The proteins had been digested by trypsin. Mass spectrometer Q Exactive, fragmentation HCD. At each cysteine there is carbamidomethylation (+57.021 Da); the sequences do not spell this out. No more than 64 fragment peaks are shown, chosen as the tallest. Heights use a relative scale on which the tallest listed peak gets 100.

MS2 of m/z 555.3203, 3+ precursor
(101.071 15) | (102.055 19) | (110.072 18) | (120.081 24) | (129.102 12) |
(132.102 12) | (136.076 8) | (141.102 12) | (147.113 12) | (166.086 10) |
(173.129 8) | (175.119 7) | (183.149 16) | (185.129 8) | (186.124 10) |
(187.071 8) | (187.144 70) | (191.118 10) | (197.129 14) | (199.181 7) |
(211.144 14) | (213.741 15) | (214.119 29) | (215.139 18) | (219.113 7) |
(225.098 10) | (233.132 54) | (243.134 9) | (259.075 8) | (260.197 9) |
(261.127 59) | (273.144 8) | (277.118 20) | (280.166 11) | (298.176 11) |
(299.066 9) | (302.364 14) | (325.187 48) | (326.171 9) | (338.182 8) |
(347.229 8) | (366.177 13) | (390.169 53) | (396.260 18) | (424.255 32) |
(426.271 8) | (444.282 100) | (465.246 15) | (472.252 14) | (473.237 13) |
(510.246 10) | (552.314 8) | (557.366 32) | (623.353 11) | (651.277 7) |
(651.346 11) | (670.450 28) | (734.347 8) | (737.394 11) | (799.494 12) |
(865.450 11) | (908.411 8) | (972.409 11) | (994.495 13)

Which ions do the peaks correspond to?
y1 +K 147.113
y2 +I 260.197
y3 +S 347.229
y4 +P 444.282
y5 +I 557.366
y6 +I 670.450
y7 +E 799.494
b2 +TL 215.139
b5 +SHL 552.314
b6 +A 623.353
b7 +N 737.394
b8 +Q 865.450
b9 +E 994.495
y1-H2O 129.102
y4-H2O 426.271
b2-H2O 197.129
a2 187.144
int(IPS-H2O) 280.166
int(IPS) 298.176
int(LSH) 338.182
Q immonium 101.071
E immonium 102.055
H immonium 110.072

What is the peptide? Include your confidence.
TLSHLANQEIIPSIK, probability 99%

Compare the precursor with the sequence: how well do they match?
Calculated m/z 555.3174 implies an error of +5.2 ppm.